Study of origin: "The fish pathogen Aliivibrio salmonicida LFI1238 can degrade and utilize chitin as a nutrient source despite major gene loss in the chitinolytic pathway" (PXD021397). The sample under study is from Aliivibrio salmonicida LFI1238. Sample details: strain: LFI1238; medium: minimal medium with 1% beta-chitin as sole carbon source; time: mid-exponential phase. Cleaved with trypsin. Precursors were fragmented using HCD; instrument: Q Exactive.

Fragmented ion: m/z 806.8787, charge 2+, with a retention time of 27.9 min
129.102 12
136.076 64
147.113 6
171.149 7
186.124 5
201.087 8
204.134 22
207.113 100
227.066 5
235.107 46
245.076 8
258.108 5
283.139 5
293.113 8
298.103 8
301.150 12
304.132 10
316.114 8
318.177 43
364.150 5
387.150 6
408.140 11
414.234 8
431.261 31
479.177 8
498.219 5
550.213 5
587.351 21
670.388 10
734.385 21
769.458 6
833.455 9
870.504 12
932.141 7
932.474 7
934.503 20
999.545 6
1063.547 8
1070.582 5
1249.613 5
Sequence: AYEDAETVM[+15.9949]GVINGK (prob. 0.99)
PTMs: oxidation on M9 | Chemical formula: C68H109N17O26S | Calculated mass: 1611.7450 Da | Precursor mass error: -1.4 ppm | Intensity explained: 93% | Bond coverage: 12 of 14 | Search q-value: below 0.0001 | Observed mass: 1611.743 Da | Order not fixed by the main ion series: A1-Y2, G10-V11
Peak labels:
ion	m/z
a2	207.113
Y immonium	136.076
b2	235.107
y3	318.177
y4	431.261
y2	204.134
y6	587.351
y7	734.385
y9	934.503
y1-H2O	129.102
y3-NH3	301.150
y9-CH4SO	870.504
int YED	408.140
y7-CH4SO	670.388
int VM[+15.9949]G	304.132
y8	833.455
y4-NH3	414.234
int EDA	316.114
y10	1063.547
b4	479.177
int EDA-H2O	298.103
int ED	245.076
int YE	293.113
int AE	201.087
y1	147.113
y8-CH4SO	769.458
y10-CH4SO	999.545
b3	364.150
b5	550.213
y12	1249.613
y2-H2O	186.124
y11-CH4SO	1070.582
int ED-H2O	227.066